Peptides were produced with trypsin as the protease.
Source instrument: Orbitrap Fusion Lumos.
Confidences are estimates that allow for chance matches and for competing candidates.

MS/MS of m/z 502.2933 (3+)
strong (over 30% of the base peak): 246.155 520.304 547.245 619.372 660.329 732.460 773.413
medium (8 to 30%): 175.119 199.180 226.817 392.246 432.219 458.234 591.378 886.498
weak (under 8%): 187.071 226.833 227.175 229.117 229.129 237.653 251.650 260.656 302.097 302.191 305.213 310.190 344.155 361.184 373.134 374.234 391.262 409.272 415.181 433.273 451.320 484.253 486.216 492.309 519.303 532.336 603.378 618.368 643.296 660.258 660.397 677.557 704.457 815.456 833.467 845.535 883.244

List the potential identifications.
  (tmtpro)-SQVLLIDADAR - 99%

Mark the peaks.
y1 = 175.119, DA internal = 187.071, LL-CO internal = 199.180, LL internal = 227.175, ID internal = 229.117, y2-NH3 = 229.129, y2 = 246.155, DAD internal = 302.097, whole tag = 305.213, y3-NH3 = 344.155, y3 = 361.184, DADA internal = 373.134, b1 = 392.246, IDAD internal = 415.181, y4 = 432.219, a2 = 492.309, b2 = 520.304, y5 = 547.245, a3 = 591.378, b3 = 619.372, y6 = 660.329, a4 = 704.457, b4 = 732.460, y7 = 773.413, b5 = 845.535, y8 = 886.498

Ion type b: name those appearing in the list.
b1, b2, b3, b4 and b5.